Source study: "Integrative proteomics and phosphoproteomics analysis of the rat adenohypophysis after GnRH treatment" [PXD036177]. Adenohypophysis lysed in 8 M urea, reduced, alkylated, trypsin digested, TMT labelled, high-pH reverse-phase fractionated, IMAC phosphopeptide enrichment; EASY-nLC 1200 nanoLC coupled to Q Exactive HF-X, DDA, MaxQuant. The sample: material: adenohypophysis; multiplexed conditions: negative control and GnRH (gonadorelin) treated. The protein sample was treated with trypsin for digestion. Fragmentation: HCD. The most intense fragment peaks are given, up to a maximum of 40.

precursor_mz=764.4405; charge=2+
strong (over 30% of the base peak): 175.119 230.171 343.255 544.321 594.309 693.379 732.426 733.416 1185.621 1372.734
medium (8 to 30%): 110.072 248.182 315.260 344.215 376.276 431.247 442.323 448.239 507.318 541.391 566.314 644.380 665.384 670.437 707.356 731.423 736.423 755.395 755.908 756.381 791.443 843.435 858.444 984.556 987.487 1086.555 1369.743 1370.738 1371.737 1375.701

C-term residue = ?
Arginine, i.e. R.

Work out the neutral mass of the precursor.
The value is 1526.866 Da, the product of (m/z − 1.00728) and 2.

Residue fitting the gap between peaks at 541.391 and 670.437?
The peaks are 129.046 apart, matching glutamate (E) with residue mass 129.043.

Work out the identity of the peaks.
y1 (175.119), y5 (544.321), y8 (858.444), y9 (987.487), y10 (1086.555), y11 (1185.621), b1 (343.255), b2 (442.323), b3 (541.391), b4 (670.437), b7 (984.556), a1 (315.260), intact tag (230.171)

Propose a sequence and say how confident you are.
[TMT6plex]-IVVEAQDAQGLR
Match confidence: 0.99

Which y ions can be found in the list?
y1, y5, y8, y9, y10 and y11.

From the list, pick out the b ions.
b1, b2, b3, b4 and b7.